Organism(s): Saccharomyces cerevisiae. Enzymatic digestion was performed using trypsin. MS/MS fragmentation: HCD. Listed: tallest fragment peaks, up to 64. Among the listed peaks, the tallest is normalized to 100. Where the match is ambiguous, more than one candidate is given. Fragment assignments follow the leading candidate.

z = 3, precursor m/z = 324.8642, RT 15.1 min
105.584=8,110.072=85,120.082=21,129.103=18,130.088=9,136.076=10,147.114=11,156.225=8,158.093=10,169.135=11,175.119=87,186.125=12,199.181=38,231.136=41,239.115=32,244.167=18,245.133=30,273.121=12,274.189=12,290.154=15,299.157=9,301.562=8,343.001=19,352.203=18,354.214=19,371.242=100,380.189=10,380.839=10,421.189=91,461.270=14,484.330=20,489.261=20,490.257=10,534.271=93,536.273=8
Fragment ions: y1 175.12 | y2 274.19 | y3 371.24 | y3^2 186.13 | y4 484.33 | b2 239.12 | b3 352.20 | b4 489.26 | b4^2 245.13 | y1-17 158.09 | y3-17 354.21 | imm(H) 110.07
Call: HTLHLPVR 0.99
PTMs: none | Molecular formula: C44H73N15O10 | Error: +4.4 ppm | Explained intensity: 48% | Measured neutral mass: 971.571 Da | Stretches of unproven order: H1-T2